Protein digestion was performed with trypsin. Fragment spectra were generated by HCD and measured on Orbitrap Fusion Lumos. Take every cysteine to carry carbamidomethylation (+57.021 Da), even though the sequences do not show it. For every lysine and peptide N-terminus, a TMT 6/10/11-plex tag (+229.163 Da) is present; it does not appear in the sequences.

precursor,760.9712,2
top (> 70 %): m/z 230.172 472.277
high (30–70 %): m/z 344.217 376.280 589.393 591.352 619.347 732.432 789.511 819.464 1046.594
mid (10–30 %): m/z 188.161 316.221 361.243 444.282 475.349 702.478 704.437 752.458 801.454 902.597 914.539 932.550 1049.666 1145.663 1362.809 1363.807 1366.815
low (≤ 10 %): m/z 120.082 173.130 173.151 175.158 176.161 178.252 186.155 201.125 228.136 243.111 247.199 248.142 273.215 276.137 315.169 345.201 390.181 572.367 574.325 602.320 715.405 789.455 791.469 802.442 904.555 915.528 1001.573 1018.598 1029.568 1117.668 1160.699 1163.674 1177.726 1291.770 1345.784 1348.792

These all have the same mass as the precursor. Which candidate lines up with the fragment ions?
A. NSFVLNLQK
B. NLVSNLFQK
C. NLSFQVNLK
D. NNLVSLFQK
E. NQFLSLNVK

The answer is E. b and y ion matches: 4 for A, 4 for B, 6 for C, 4 for D and 16 for E.

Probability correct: 0.99
Explained peaks:
F immonium	120.082
int. LS-CO	173.130
int. LS	201.125
int. LN	228.136
tag ion	230.172
int. QF-CO	248.142
int. QF	276.137
int. SLN	315.169
a1	316.221
b1	344.217
y1	376.280
a2	444.282
b2	472.277
y2	475.349
y3-NH3	572.367
y3	589.393
a3	591.352
b3-NH3	602.320
b3	619.347
y4	702.478
a4	704.437
b4-NH3	715.405
b4	732.432
p-NH3++	752.458
y5	789.511
a5	791.469
b5-H2O	801.454
b5-NH3	802.442
b5	819.464
y6	902.597
a6	904.555
b6-H2O	914.539
b6-NH3	915.528
b6	932.550
a7	1018.598
b7-NH3	1029.568
b7	1046.594
y7	1049.666
a8	1117.668
b8	1145.663
y8-NH3	1160.699
y8	1177.726